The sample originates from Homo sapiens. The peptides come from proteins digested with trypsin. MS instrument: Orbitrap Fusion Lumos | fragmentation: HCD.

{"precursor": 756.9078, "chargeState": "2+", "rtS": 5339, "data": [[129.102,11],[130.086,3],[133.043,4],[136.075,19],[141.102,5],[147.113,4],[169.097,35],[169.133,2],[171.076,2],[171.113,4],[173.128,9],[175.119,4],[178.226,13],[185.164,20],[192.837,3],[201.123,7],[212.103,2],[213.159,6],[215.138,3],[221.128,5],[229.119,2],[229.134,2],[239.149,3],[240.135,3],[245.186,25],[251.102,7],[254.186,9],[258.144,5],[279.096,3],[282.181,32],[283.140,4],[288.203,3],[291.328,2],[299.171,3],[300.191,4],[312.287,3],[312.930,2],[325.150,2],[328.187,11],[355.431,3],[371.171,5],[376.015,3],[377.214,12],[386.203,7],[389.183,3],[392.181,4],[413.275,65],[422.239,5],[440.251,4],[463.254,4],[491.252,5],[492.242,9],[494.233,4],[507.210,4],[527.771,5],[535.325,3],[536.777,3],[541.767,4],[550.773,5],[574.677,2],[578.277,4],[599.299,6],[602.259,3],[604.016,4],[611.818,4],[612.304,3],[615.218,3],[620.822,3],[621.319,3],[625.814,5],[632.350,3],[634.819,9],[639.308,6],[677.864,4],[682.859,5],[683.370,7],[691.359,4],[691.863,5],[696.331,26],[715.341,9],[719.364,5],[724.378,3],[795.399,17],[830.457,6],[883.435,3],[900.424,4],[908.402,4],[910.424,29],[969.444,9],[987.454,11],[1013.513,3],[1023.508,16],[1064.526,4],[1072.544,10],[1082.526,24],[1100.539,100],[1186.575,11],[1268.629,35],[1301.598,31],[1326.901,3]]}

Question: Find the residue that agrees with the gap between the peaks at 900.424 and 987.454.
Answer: The gap is 87.030, which matches serine (S), residue mass 87.032.

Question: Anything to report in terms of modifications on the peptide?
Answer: The answer is yes: carbamidomethylation on C8.

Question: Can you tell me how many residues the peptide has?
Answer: Residue count: 14.

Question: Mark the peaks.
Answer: 245.186 = y2, 413.275 = y4, 386.203 = b3, 683.370 = b6, 900.424 = b8, 987.454 = b9, 494.233 = b9^2+, 1100.539 = b10, 550.773 = b10^2+, 599.299 = b11^2+, 1268.629 = b12, 634.819 = b12^2+, 691.359 = b13^2+, 239.149 = b2-18, 240.135 = b2-17, 969.444 = b9-18, 1082.526 = b10-18, 541.767 = b10-18^2+, 625.814 = b12-18^2+, 1072.544 = a10, 258.144 = internal SLG, 282.181 = internal IPA, 602.259 = internal PSLGC(+57.02)S, 133.043 = immonium C(cam), 691.863 = b13^2+ M+1

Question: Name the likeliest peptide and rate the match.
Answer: KQEPSLGC(+57.02)SIPAIL
Chance of being right: 99%

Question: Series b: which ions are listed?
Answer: b3, b6, b8, b9, b10, b11, b12 and b13.